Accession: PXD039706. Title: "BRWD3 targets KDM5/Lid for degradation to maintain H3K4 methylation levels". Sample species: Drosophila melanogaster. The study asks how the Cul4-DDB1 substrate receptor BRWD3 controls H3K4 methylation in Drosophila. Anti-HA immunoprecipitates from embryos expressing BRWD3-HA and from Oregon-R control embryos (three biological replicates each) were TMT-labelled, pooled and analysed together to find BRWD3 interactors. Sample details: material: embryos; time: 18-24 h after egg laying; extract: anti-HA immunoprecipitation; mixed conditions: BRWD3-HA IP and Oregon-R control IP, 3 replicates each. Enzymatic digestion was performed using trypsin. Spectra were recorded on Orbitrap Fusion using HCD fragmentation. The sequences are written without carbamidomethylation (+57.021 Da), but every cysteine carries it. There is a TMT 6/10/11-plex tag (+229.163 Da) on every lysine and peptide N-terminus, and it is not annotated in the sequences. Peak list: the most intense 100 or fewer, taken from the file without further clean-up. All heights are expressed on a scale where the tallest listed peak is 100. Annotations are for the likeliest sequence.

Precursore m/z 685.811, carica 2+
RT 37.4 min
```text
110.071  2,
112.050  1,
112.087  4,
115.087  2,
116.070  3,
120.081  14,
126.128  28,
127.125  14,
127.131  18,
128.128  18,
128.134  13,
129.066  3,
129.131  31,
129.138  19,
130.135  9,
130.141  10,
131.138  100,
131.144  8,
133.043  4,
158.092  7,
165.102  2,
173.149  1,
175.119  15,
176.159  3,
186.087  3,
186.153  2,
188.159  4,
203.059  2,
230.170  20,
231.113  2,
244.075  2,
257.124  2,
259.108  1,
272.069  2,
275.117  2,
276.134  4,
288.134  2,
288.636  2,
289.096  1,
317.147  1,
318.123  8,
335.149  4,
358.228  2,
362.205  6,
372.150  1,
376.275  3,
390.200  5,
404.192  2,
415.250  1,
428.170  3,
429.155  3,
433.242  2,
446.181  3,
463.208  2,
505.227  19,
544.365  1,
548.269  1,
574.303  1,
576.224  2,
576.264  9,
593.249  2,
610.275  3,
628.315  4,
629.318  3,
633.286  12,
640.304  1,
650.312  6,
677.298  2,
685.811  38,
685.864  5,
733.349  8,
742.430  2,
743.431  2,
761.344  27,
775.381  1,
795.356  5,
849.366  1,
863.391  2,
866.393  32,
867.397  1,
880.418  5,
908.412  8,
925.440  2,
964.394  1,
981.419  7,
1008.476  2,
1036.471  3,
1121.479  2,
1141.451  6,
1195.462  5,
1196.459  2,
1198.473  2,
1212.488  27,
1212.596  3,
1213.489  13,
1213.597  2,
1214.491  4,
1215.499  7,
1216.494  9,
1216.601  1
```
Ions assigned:
175.119	y1 +R
335.149	y2 +C
463.208	y3 +Q
610.275	y4 +F
795.356	y6 +GQ
866.393	y7 +A
981.419	y8 +D
390.200	b1 +C
505.227	b2 +D
576.264	b3 +A
633.286	b4 +G
761.344	b5 +Q
908.412	b6 +F
1036.471	b7 +Q
158.092	y1-NH3
318.123	y2-NH3
446.181	y3-NH3
593.249	y4-NH3
849.366	y7-NH3
964.394	y8-NH3
362.205	a1
548.269	a3
733.349	a5
880.418	a6
1008.476	a7
677.298	precursor-NH3^2+
685.811	precursor^2+
129.066	int(AG)
186.087	int(GQ)
257.124	int(AGQ)
276.134	int(QF)
289.096	int(QC)
372.150	int(DAGQ)
404.192	int(QFQ)
112.087	Imm-R-NH3
120.081	Imm-F
133.043	Imm-C(cam)
230.170	cleaved tag
126.128	reporter
127.125	reporter
127.131	reporter
128.128	reporter
128.134	reporter
129.131	reporter
129.138	reporter
130.135	reporter
130.141	reporter
131.138	reporter
131.144	reporter
867.397	y7 isotope
Peptide: CDAGQFQCR
Match probability: 0.99
Chemical formula: C52[13C]4H88N17[15N]O18S2
Theoretical neutral mass: 1369.6070 Da